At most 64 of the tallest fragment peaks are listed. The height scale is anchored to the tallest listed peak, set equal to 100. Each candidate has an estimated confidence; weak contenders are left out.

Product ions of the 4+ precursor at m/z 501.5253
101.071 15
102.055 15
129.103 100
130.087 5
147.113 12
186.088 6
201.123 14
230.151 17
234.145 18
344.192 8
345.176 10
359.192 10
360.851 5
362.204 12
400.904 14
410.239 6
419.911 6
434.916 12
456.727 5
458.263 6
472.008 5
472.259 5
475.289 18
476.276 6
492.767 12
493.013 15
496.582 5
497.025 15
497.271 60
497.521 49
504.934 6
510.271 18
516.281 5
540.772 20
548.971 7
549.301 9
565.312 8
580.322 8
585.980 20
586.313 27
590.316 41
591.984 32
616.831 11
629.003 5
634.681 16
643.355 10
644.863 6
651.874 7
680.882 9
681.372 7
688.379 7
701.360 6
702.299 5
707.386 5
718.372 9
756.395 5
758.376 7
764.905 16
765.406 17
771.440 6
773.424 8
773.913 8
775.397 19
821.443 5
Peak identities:
147.113 → y1 +K
234.145 → y2 +S
362.204 → y3 +Q
475.289 → y4 +I
590.316 → y5 +D
718.372 → y6 +Q
775.397 → y7 +G
616.831 → y11²⁺
680.882 → y12²⁺ +K
773.424 → y14²⁺ +GQ
548.971 → y15³⁺ +V
591.984 → y16³⁺ +E
634.681 → y17³⁺ +K
230.151 → b2 +TK
359.192 → b3 +E
458.263 → b4 +V
771.440 → b7 +GQK
565.312 → b10²⁺ +TKE
410.239 → b11³⁺ +V
643.355 → b12²⁺ +G
707.386 → b13²⁺ +Q
764.905 → b14²⁺ +D
510.271 → b14³⁺
821.443 → b15²⁺ +I
129.103 → y1-H2O
130.087 → y1-NH3
344.192 → y3-H2O
345.176 → y3-NH3
758.376 → y7-NH3
756.395 → b14-NH3²⁺
497.025 → parent-H2O⁴⁺
497.271 → parent-NH3⁴⁺
186.088 → internal GQ
101.071 → Imm-Q
102.055 → Imm-E
497.521 → parent-NH3⁴⁺ iso1
549.301 → y15³⁺ iso1
765.406 → b14²⁺ iso1
Sequence: TKEVGQKTKEVGQDIQSK
Est. probability: 99%
Modified residues: none; Chemical formula: C84H147N25O31; Monoisotopic mass: 2002.0695 Da; Mass error: +1.3 ppm; Cleavages seen: 14 of 17; Neutral mass: 2002.072 Da

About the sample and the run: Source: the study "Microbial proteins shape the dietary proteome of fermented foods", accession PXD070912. Sample conditions: material: tempeh; extract: SDS lysate, S-Trap tryptic peptides. Protease: trypsin. The instrument was Orbitrap Exploris 480, and the fragmentation method was HCD.